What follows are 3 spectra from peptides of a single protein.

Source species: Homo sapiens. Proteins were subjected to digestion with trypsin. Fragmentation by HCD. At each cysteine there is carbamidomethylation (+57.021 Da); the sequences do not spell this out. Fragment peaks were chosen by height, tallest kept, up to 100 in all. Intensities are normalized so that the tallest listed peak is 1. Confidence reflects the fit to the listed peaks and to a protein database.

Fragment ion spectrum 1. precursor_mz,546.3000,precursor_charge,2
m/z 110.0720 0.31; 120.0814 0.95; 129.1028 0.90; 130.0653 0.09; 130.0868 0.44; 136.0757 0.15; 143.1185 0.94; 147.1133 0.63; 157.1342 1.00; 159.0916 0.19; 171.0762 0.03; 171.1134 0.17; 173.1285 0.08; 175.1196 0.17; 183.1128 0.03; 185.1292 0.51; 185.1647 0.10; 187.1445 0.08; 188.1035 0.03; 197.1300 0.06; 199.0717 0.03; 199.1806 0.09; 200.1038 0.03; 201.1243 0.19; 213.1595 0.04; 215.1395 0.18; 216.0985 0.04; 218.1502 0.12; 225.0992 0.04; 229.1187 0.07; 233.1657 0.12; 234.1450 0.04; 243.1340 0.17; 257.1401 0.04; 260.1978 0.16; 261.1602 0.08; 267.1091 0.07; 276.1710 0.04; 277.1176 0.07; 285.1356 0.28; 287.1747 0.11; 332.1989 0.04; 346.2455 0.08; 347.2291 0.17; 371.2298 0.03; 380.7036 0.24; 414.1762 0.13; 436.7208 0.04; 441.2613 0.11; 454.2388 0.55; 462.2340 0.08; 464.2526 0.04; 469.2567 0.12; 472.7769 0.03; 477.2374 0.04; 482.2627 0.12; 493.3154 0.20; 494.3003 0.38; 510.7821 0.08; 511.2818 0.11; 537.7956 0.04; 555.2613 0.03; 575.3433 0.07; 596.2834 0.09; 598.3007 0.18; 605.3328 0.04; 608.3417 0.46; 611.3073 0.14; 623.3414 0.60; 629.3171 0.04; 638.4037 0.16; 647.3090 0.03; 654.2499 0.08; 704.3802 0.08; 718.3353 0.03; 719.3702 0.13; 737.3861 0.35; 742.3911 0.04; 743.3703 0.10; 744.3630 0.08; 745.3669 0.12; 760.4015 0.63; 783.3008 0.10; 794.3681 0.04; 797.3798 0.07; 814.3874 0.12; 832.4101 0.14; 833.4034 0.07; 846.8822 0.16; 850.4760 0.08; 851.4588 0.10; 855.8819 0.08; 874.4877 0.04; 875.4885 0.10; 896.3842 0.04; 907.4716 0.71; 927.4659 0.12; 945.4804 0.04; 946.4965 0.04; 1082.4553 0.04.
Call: ALFHQ[Deamidated]FSLK (confidence 0.99)
Peaks accounted for: 147.1133 is y1, 260.1978 is y2, 347.2291 is y3, 494.3003 is y4, 623.3414 is y5, 760.4015 is y6, 380.7036 is y6^2+, 907.4716 is y7, 454.2388 is y7^2+, 510.7821 is y8^2+, 185.1292 is b2, 332.1989 is b3, 469.2567 is b4, 598.3007 is b5, 745.3669 is b6, 832.4101 is b7, 945.4804 is b8, 129.1028 is y1-H2O, 130.0868 is y1-NH3, 605.3328 is y5-H2O, 742.3911 is y6-H2O, 743.3703 is y6-NH3, 814.3874 is b7-H2O, 927.4659 is b8-H2O, 157.1342 is a2, 441.2613 is a4, 173.1285 is internal SL-CO, 183.1128 is internal SL-H2O, 201.1243 is internal SL, 233.1657 is internal LF-CO, 257.1401 is internal FH-CO, 261.1602 is internal LF, 267.1091 is internal HQ[Deamidated], 277.1176 is internal Q[Deamidated]F, 285.1356 is internal FH, 414.1762 is internal FHQ[Deamidated], 477.2374 is internal Q[Deamidated]FSL, 110.0720 is immonium H, 120.0814 is immonium F

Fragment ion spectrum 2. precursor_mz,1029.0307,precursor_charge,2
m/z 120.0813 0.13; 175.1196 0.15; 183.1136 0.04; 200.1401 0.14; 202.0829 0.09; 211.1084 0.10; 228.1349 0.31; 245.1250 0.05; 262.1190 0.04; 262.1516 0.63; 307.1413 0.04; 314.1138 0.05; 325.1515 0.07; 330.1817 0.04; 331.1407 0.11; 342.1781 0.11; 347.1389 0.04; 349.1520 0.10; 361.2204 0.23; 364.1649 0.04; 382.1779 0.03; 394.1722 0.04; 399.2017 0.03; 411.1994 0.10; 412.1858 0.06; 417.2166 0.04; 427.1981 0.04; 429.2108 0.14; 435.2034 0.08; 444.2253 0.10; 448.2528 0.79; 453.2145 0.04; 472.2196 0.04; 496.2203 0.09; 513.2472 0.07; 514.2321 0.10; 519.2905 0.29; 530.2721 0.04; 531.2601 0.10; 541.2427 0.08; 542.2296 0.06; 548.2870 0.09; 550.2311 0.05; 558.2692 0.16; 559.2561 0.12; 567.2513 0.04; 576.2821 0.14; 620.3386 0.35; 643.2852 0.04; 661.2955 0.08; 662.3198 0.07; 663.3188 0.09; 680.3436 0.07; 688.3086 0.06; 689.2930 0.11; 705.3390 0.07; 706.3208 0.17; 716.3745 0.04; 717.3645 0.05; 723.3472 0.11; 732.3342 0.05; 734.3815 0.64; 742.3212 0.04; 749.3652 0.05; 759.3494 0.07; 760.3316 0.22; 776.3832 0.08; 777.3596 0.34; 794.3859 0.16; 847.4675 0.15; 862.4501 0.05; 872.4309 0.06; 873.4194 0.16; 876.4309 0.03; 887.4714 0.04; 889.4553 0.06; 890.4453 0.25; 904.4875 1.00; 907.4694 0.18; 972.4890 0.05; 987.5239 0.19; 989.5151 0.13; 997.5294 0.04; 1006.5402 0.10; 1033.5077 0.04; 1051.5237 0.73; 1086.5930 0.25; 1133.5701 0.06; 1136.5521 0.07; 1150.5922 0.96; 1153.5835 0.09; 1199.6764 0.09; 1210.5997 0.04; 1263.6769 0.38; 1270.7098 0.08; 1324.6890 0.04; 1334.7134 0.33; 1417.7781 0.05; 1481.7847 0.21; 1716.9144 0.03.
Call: NLNSFFAIVM[Oxidation]GLNTASVSR (confidence 0.99)
Peaks accounted for: 175.1196 is y1, 262.1516 is y2, 361.2204 is y3, 448.2528 is y4, 519.2905 is y5, 620.3386 is y6, 734.3815 is y7, 847.4675 is y8, 904.4875 is y9, 1051.5237 is y10, 1150.5922 is y11, 1263.6769 is y12, 1334.7134 is y13, 1481.7847 is y14, 228.1349 is b2, 342.1781 is b3, 429.2108 is b4, 576.2821 is b5, 723.3472 is b6, 794.3859 is b7, 907.4694 is b8, 1006.5402 is b9, 1153.5835 is b10, 1210.5997 is b11, 245.1250 is y2-NH3, 716.3745 is y7-H2O, 987.5239 is y10-CH4SO, 1033.5077 is y10-H2O, 1086.5930 is y11-CH4SO, 1133.5701 is y11-NH3, 1199.6764 is y12-CH4SO, 1270.7098 is y13-CH4SO, 1417.7781 is y14-CH4SO, 211.1084 is b2-NH3, 325.1515 is b3-NH3, 411.1994 is b4-H2O, 412.1858 is b4-NH3, 558.2692 is b5-H2O, 559.2561 is b5-NH3, 705.3390 is b6-H2O, 706.3208 is b6-NH3, 777.3596 is b7-NH3, 889.4553 is b8-H2O, 890.4453 is b8-NH3, 989.5151 is b9-NH3, 1136.5521 is b10-NH3, 200.1401 is a2, 548.2870 is a5, 202.0829 is internal NS, 331.1407 is internal NSF-H2O, 349.1520 is internal NSF, 364.1649 is internal SFF-H2O, 382.1779 is internal SFF, 417.2166 is internal IVM[Oxidation]G, 453.2145 is internal SFFA, 496.2203 is internal NSFF, 120.0813 is immonium F

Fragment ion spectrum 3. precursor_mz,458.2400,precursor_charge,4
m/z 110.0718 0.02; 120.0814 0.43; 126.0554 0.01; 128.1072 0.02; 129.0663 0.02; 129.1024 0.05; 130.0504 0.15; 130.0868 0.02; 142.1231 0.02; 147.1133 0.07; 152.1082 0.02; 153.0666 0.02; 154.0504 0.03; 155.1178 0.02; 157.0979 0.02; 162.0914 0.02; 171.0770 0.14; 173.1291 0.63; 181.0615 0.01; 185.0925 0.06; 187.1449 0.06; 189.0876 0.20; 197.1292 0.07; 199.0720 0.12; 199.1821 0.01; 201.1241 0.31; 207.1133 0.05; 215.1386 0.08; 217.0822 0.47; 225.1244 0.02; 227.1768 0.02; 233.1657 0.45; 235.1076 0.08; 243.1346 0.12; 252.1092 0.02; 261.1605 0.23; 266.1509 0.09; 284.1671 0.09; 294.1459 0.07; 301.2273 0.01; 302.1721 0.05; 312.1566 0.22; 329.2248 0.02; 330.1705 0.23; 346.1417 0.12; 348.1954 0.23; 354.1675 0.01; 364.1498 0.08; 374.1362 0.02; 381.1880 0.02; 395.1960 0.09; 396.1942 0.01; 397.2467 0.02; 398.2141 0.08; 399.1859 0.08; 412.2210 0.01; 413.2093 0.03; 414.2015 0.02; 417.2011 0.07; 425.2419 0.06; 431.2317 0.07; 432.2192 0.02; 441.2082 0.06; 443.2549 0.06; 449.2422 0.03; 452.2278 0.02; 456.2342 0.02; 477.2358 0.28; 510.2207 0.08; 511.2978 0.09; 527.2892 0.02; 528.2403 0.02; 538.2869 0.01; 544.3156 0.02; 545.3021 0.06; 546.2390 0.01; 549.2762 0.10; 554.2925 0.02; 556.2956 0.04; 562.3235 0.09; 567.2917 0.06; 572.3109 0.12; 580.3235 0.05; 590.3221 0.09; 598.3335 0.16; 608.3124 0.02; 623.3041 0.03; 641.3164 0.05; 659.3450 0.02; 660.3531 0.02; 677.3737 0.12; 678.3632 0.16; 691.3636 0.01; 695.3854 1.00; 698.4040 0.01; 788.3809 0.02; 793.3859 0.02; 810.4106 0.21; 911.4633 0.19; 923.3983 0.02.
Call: LFSELESLTDPSLNHK (confidence 0.99)
Peaks accounted for: 147.1133 is y1, 284.1671 is y2, 398.2141 is y3, 511.2978 is y4, 598.3335 is y5, 695.3854 is y6, 810.4106 is y7, 911.4633 is y8, 456.2342 is y8^2+, 556.2956 is y10^2+, 261.1605 is b2, 348.1954 is b3, 477.2358 is b4, 590.3221 is b5, 129.1024 is y1-H2O, 130.0868 is y1-NH3, 381.1880 is y3-NH3, 580.3235 is y5-H2O, 677.3737 is y6-H2O, 678.3632 is y6-NH3, 793.3859 is y7-NH3, 572.3109 is b5-H2O, 788.3809 is b7-H2O, 233.1657 is a2, 449.2422 is a4, 562.3235 is a5, 157.0979 is internal PS-CO, 173.1291 is internal SL-CO, 185.0925 is internal PS, 187.1449 is internal LT-CO, 189.0876 is internal SE-CO, 197.1292 is internal LT-H2O, 199.0720 is internal SE-H2O, 201.1241 is internal SL, 207.1133 is internal FS-CO, 215.1386 is internal LT, 217.0822 is internal SE, 225.1244 is internal EL-H2O, 235.1076 is internal FS, 243.1346 is internal EL, 252.1092 is internal NH, 302.1721 is internal SLT, 346.1417 is internal FSE-H2O, 364.1498 is internal FSE, 412.2210 is internal PSLN, 417.2011 is internal SLTD, 443.2549 is internal LESL, 452.2278 is internal SLNH, 549.2762 is internal PSLNH, 110.0718 is immonium H, 120.0814 is immonium F

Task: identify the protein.
Rap guanine nucleotide exchange factor 5 (RAPGEF5, Q92565).

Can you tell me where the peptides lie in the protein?
ALFHQFSLK (219-227), NLNSFFAIVMGLNTASVSR (432-450), LFSELESLTDPSLNHK (465-480).

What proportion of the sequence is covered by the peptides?
8% of the protein: 44 of 580 residues.